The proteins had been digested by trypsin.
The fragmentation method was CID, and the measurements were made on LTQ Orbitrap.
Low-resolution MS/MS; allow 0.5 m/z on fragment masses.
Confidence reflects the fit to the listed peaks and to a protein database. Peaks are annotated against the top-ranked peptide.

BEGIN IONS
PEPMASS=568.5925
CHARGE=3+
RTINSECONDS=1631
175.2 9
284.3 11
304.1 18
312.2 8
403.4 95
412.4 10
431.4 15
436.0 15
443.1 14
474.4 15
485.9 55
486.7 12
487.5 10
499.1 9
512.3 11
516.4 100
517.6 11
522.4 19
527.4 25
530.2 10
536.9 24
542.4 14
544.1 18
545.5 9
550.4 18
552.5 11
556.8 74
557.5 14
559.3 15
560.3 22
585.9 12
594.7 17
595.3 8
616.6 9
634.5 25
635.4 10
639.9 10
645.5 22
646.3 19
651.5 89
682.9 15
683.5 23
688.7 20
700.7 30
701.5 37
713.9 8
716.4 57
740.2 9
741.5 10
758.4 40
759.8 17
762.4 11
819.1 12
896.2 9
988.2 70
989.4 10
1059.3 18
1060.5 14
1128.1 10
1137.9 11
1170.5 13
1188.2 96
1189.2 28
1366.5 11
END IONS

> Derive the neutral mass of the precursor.
Neutral mass: 1702.756 Da; formula: (m/z − 1.00728) × 3.

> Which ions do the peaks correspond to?
y1 = 175.2, y2 = 304.1, y3 = 403.4, y4 = 516.4, y5 = 645.5, y6 = 716.4, y11(2+) = 639.9, b6 = 758.4, b8 = 988.2, b9 = 1059.3, b9(2+) = 530.2, b10(2+) = 594.7, b11(2+) = 651.5, b12(2+) = 700.7, b8-H2O(2+) = 485.9, b10-H2O = 1170.5, b10-H2O(2+) = 585.9, y4+i = 517.6

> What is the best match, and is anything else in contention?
{"FYDQGM(+15.99)TEAEIVER": 0.99}

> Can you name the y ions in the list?
y1, y2, y3, y4, y5, y6 and y11.